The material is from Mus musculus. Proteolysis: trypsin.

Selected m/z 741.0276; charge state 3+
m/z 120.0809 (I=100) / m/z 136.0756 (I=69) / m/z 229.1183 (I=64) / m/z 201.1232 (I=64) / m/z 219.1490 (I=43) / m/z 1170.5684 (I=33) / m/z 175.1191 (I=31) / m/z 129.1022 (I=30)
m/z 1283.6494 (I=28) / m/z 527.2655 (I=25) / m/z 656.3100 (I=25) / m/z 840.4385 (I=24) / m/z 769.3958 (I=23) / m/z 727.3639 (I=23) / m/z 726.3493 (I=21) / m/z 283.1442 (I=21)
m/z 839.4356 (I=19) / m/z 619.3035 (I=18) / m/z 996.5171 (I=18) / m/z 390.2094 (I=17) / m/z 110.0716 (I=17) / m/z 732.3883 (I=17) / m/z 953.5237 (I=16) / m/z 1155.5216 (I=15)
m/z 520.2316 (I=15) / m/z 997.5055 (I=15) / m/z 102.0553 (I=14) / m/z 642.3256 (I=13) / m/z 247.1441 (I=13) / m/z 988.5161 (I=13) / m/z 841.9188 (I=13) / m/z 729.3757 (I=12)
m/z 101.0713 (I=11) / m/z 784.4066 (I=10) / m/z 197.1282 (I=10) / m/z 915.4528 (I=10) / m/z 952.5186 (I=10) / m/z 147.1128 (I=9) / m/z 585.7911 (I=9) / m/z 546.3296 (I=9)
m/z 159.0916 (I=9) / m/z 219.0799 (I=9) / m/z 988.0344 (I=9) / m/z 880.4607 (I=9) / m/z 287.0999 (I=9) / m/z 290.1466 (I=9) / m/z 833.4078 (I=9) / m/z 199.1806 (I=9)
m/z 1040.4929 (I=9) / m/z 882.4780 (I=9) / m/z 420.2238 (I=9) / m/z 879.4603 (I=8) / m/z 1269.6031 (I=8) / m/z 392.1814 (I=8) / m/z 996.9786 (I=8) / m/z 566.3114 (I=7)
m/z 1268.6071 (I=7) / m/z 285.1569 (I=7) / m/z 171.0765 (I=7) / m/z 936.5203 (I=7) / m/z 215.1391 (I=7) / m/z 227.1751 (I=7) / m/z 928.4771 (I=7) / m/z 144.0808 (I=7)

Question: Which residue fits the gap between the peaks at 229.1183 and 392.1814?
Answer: The peaks are 163.0631 apart, matching tyrosine (Y) with residue mass 163.0633.

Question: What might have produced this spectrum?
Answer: VEYFDNGIIC(pam)NLIEHSQR 0.90

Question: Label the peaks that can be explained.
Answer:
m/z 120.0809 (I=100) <Imm-F> / m/z 136.0756 (I=69) <Imm-Y> / m/z 229.1183 (I=64) <b2> / m/z 201.1232 (I=64) <a2> / m/z 219.1490 (I=43) <?> / m/z 1170.5684 (I=33) <y9> / m/z 175.1191 (I=31) <y1> / m/z 129.1022 (I=30) <?>
m/z 1283.6494 (I=28) <y10> / m/z 527.2655 (I=25) <y4> / m/z 656.3100 (I=25) <y5> / m/z 840.4385 (I=24) <?> / m/z 769.3958 (I=23) <y6> / m/z 727.3639 (I=23) <?> / m/z 726.3493 (I=21) <?> / m/z 283.1442 (I=21) <?>
m/z 839.4356 (I=19) <?> / m/z 619.3035 (I=18) <?> / m/z 996.5171 (I=18) <y8> / m/z 390.2094 (I=17) <y3> / m/z 110.0716 (I=17) <Imm-H> / m/z 732.3883 (I=17) <?> / m/z 953.5237 (I=16) <?> / m/z 1155.5216 (I=15) <?>
m/z 520.2316 (I=15) <?> / m/z 997.5055 (I=15) <?> / m/z 102.0553 (I=14) <Imm-E> / m/z 642.3256 (I=13) <y10^2> / m/z 247.1441 (I=13) <?> / m/z 988.5161 (I=13) <?> / m/z 841.9188 (I=13) <y14^2> / m/z 729.3757 (I=12) <?>
m/z 101.0713 (I=11) <Imm-Q> / m/z 784.4066 (I=10) <y13^2> / m/z 197.1282 (I=10) <?> / m/z 915.4528 (I=10) <y15^2> / m/z 952.5186 (I=10) <?> / m/z 147.1128 (I=9) <?> / m/z 585.7911 (I=9) <y9^2> / m/z 546.3296 (I=9) <?>
m/z 159.0916 (I=9) <?> / m/z 219.0799 (I=9) <?> / m/z 988.0344 (I=9) <?> / m/z 880.4607 (I=9) <?> / m/z 287.0999 (I=9) <int DNG> / m/z 290.1466 (I=9) <?> / m/z 833.4078 (I=9) <y14-NH3^2> / m/z 199.1806 (I=9) <int II-CO>
m/z 1040.4929 (I=9) <?> / m/z 882.4780 (I=9) <y7> / m/z 420.2238 (I=9) <?> / m/z 879.4603 (I=8) <?> / m/z 1269.6031 (I=8) <?> / m/z 392.1814 (I=8) <b3> / m/z 996.9786 (I=8) <y16^2> / m/z 566.3114 (I=7) <?>
m/z 1268.6071 (I=7) <?> / m/z 285.1569 (I=7) <int NGI> / m/z 171.0765 (I=7) <?> / m/z 936.5203 (I=7) <?> / m/z 215.1391 (I=7) <?> / m/z 227.1751 (I=7) <int II> / m/z 928.4771 (I=7) <?> / m/z 144.0808 (I=7) <?>

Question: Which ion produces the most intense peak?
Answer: Assignment for m/z 120.0809: Imm-F, i.e. the immonium ion of phenylalanine.

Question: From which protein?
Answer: Unconventional myosin-Ia (Myo1a, O88329), residues 430 to 447.

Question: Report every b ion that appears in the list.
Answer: b2 and b3.